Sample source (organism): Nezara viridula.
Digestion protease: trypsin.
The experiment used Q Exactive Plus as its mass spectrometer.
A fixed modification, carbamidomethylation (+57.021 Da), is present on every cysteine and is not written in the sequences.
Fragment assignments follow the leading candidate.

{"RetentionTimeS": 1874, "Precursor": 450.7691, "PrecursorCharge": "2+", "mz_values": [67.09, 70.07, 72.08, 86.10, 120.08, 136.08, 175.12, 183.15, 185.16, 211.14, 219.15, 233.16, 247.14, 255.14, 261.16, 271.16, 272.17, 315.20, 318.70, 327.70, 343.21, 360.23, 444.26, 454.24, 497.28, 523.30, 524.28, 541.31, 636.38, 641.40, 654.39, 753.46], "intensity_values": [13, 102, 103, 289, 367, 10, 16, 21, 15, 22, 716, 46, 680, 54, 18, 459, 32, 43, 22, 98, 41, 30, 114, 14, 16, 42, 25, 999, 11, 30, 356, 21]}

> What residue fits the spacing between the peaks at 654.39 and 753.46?
Delta = 99.07; match: valine (V) (residue mass 99.07).

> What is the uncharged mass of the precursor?
899.524 Da. Working: subtract the proton mass 1.00728 from the m/z, then multiply by 2.

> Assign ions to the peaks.
| m/z | ion |
|---|---|
| 70.07 | P immonium |
| 72.08 | V immonium |
| 86.10 | L/I immonium |
| 120.08 | F immonium |
| 175.12 | y1+ |
| 183.15 | int(LP-CO) |
| 211.14 | int(LP) |
| 219.15 | a2+ |
| 247.14 | b2+ |
| 255.14 | y2-NH3+ |
| 271.16 | y5++ |
| 272.17 | y2+ |
| 318.70 | y6-H2O++ |
| 327.70 | y6++ |
| 343.21 | y3+ |
| 360.23 | b3+ |
| 444.26 | y4+ |
| 523.30 | y5-H2O+ |
| 524.28 | y5-NH3+ |
| 541.31 | y5+ |
| 636.38 | y6-H2O+ |
| 654.39 | y6+ |
| 753.46 | y7+ |

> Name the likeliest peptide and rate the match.
FVLPTAPR
Est. probability: 0.99